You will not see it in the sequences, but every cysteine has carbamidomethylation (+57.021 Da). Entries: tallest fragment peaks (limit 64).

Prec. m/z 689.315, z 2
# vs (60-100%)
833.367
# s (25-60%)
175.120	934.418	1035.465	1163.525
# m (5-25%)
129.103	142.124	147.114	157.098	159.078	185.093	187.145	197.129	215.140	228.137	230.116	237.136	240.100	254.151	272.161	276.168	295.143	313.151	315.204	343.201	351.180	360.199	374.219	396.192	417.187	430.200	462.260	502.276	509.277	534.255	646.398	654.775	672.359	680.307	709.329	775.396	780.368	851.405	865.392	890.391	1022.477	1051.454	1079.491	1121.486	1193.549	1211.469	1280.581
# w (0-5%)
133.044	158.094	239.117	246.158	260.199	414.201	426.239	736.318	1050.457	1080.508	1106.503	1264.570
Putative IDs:
#1 PSNGGNAASFDNAR | 0.99
Mods: none
Calculated monoisotopic mass: 1376.6069 Da
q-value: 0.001
Precursor neutral mass: 1376.615 Da
Termini: one end was not made by the enzyme
Fragment assignments: a2 157.098, y1-NH3 158.094, y1 175.120, b2 185.093, internal-AAS 230.116, y2 246.158, y3 360.199, prec-H2O^2 680.307, y6 709.329, y7 780.368, y8 851.405, y10 1022.477, y11 1079.491, y12 1193.549, y13 1280.581

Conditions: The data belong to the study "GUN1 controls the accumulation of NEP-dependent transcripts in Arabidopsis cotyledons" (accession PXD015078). The sample comes from Arabidopsis thaliana. Experimental condition: strain: Col-0; genotype: wild type; material: seedlings (cotyledons); treatment: lincomycin; time: 6 days after sowing; extract: soluble protein fraction. The peptides result from digestion with trypsin. Instrument for these spectra: Q Exactive.